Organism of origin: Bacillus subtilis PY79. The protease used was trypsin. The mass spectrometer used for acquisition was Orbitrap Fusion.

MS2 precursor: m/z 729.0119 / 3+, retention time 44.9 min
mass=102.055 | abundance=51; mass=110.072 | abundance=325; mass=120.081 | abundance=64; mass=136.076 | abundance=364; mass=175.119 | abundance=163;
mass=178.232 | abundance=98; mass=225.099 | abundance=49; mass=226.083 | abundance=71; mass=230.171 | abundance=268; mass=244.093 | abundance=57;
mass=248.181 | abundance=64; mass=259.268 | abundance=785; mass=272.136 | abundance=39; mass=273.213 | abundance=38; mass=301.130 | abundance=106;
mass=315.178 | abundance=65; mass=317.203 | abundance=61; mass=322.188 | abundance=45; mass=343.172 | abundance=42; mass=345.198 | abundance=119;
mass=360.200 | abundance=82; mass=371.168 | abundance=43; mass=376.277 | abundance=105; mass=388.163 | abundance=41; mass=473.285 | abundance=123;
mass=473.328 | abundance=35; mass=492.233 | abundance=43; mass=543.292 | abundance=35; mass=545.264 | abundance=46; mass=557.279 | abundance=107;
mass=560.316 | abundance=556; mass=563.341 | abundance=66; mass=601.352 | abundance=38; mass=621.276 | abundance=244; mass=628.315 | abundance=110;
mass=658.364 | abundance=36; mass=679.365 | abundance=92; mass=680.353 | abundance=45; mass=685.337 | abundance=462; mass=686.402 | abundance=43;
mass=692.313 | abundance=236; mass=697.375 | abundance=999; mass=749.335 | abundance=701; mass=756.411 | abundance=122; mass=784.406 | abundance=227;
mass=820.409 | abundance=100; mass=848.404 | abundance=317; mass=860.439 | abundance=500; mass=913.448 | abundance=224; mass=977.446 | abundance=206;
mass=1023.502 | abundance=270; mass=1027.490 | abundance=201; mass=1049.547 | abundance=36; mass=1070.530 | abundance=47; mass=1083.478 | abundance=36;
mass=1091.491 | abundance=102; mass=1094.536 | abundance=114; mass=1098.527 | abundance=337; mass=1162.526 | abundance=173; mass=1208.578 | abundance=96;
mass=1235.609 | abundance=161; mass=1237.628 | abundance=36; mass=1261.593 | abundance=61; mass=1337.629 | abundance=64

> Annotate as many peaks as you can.
102.055 [imm E], 110.072 [imm H], 136.076 [imm Y], 175.119 [y_1], 225.099 [HS internal], 226.083 [EN-H2O internal], 230.171 [intact tag], 244.093 [EN internal], 272.136 [y_2-NH3], 301.130 [YH internal], 317.203 [a_1], 343.172 [y_3-NH3], 345.198 [b_1], 360.200 [y_3], 388.163 [YHS internal], 473.285 [y_4], 492.233 [b_2], 543.292 [y_5-NH3], 557.279 [b_3-CH4SO], 560.316 [y_5], 621.276 [b_3], 628.315 [b_4-CH4SO], 679.365 [y_6-H2O], 680.353 [y_6-NH3], 685.337 [b_5-CH4SO], 692.313 [b_4], 697.375 [y_6], 749.335 [b_5], 784.406 [b_6-CH4SO], 820.409 [a_6], 848.404 [b_6], 860.439 [y_7], 913.448 [b_7-CH4SO], 977.446 [b_7], 1023.502 [y_8], 1027.490 [b_8-CH4SO], 1091.491 [b_8], 1094.536 [y_9], 1098.527 [b_9-CH4SO], 1162.526 [b_9], 1208.578 [y_10], 1261.593 [b_10-CH4SO], 1337.629 [y_11]

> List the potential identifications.
(tmt)-DM(ox)EAGVENAYYHSIANR (0.99)

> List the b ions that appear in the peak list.
b1, b2, b3, b4, b5, b6, b7, b8 and b9.

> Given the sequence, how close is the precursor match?
Error in ppm: +1.4 (calculated m/z 729.0109).

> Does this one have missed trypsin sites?
Zero.